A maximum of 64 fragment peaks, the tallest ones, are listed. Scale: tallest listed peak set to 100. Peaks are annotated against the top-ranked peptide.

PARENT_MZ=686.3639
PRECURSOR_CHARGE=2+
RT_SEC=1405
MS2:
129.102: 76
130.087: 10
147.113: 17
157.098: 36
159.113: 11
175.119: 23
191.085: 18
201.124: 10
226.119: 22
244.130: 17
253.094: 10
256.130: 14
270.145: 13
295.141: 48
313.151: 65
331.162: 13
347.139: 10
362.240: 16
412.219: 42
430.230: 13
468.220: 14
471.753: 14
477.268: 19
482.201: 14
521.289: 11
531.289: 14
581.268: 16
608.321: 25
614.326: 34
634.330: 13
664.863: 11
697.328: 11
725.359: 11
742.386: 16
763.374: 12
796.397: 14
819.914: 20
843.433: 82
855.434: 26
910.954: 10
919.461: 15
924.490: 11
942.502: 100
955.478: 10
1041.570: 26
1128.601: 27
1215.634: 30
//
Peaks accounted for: 942.502 y8 | 843.433 y7 | 129.102 a1 | 313.151 b3-H2O | 412.219 b4-H2O | 157.098 b1 | 614.326 y5 | 1215.634 y11 | 1128.601 y10 | 1041.570 y9 | 608.321 y11²⁺ | 226.119 b2-H2O | 477.268 y4 | 244.130 b2 | 147.113 y1 | 742.386 y6 | 362.240 y3 | 468.220 internal-HDSK | 471.753 y8²⁺ | 482.201 internal-TQHD | 430.230 b4 | 331.162 b3 | 725.359 y6-NH3 | 924.490 y8-H2O | 521.289 y9²⁺ | 130.087 y1-NH3 | 253.094 internal-HD | 201.124 internal-VT
Peptide matches:
* [+43.0058]-LSSVVTQHDSKK (very strong, 99%)
Formula: C57H98N18O21
Calculated mass: 1370.7154 Da
Error: -1.6 ppm
Bond coverage: 10 of 11
From protein: Tyrosine--tRNA ligase, cytoplasmic (YARS1, P54577)
Neutral mass: 1370.713 Da

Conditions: The sample material stems from Homo sapiens. The sample: clinical group: histologically normal; time: adult; material: natural killer cells; extract: basic reversed-phase peptide fractionation; method: basic reversed-phase fractionation, LTQ Orbitrap Elite; fraction: 14. Protein digestion was performed with trypsin. The fragments were produced by HCD.